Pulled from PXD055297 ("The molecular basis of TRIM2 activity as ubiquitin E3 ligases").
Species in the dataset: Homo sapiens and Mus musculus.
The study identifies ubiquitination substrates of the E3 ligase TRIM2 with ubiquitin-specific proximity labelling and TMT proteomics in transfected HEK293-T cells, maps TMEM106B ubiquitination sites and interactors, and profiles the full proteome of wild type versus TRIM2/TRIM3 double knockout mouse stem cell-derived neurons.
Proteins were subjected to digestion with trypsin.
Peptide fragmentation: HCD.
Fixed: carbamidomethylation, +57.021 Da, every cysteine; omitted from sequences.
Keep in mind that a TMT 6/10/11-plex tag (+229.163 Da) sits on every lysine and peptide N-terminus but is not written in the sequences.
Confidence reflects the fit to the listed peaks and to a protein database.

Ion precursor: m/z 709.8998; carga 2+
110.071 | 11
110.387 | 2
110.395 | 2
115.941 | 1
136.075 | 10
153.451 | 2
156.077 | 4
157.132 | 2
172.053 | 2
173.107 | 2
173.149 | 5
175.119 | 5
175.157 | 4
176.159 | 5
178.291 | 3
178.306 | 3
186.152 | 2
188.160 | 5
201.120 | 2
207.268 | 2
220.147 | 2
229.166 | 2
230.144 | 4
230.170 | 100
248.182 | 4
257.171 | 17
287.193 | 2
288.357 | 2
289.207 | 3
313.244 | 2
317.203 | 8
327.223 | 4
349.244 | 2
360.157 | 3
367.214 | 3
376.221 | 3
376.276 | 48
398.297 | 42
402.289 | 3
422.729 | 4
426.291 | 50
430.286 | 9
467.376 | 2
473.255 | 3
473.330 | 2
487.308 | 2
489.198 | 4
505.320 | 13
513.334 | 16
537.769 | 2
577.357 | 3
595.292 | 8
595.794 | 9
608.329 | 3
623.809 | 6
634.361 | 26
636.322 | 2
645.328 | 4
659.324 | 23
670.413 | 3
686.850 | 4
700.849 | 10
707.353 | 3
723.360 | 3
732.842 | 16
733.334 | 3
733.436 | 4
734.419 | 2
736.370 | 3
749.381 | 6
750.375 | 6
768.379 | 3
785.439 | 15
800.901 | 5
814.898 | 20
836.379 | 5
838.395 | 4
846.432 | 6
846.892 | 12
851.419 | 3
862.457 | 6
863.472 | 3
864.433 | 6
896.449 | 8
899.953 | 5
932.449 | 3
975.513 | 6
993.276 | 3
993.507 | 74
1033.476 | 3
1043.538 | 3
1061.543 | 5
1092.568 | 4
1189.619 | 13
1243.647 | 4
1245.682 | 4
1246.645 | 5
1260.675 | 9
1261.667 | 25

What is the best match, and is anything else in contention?
PVPFDEEK [0.99]

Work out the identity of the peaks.
intact tag (230.170) | b(1) (327.223) | internal PFD (360.157) | y(1) (376.276) | a(2) (398.297) | b(2) (426.291) | y(2)-H2O (487.308) | internal PFDE (489.198) | y(2) (505.320) | y(3) (634.361) | b(4) (670.413) | y(4) (749.381) | b(5) (785.439) | y(5) (896.449) | y(6) (993.507) | y(7) (1092.568)